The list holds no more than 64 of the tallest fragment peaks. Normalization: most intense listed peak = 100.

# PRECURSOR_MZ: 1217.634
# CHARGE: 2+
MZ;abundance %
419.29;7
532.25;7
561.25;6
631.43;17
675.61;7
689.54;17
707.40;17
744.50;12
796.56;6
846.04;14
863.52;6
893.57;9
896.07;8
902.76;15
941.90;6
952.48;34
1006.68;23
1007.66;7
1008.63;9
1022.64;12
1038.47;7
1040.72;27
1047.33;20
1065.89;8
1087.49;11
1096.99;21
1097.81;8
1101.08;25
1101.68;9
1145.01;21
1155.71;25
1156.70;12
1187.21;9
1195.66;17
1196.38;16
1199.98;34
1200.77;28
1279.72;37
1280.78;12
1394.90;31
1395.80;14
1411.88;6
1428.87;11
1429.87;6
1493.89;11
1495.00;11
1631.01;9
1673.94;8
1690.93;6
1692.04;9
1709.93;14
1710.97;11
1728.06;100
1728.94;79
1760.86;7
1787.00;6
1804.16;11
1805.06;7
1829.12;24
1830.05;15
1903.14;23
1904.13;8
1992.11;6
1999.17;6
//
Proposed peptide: NKVTYTPHVDTGDYVIVINASK (almost certain)
Mods: none
Elemental formula: C109H172N28O35
Monoisotopic mass: 2433.2540 Da
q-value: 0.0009
Precursor neutral mass: 2433.253 Da
Order not shown by the fragments: N1-K2, T11-D13, A20-S21
Peaks accounted for:
y(4)	419.29
y(5)	532.25
y(6)	631.43
b(6)-H2O	689.54
b(6)	707.40
y(7)	744.50
b(14)^2	796.56
b(15)^2	846.04
b(16)^2	902.76
b(17)^2	952.48
y(9)	1006.68
y(9) isotope	1007.66
b(18)^2	1008.63
b(9)-H2O	1022.64
b(9)	1040.72
y(19)^2	1047.33
b(19)^2	1065.89
y(20)^2	1096.99
b(21)^2	1145.01
b(10)	1155.71
b(10) isotope	1156.70
y(12)	1279.72
y(12) isotope	1280.78
y(13)	1394.90
y(13) isotope	1395.80
b(13)-NH3	1411.88
b(13)	1428.87
b(13) isotope	1429.87
y(14)	1493.89
y(14) isotope	1495.00
y(15)	1631.01
b(15)-NH3	1673.94
b(15)	1690.93
y(16)-H2O	1709.93
y(16)	1728.06
y(16) isotope	1728.94
b(16)-NH3	1787.00
b(16)	1804.16
b(16) isotope	1805.06
y(17)	1829.12
y(17) isotope	1830.05
b(17)	1903.14
b(17) isotope	1904.13
y(18)	1992.11
b(18)-NH3	1999.17

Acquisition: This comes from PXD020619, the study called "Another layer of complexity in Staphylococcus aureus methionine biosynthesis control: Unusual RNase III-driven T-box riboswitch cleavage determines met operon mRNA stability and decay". This one is from Staphylococcus aureus subsp. aureus str. Newman. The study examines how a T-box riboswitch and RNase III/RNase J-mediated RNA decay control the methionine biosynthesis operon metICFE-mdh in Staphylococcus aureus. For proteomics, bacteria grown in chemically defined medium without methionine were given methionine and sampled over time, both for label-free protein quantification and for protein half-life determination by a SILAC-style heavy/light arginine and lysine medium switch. The sample: strain: Newman; material: cells; medium: chemically defined medium without methionine; treatment: methionine addition after methionine deprivation; dose: 10 mM methionine. Cleaved with trypsin. Fragment tolerance: 0.5 m/z.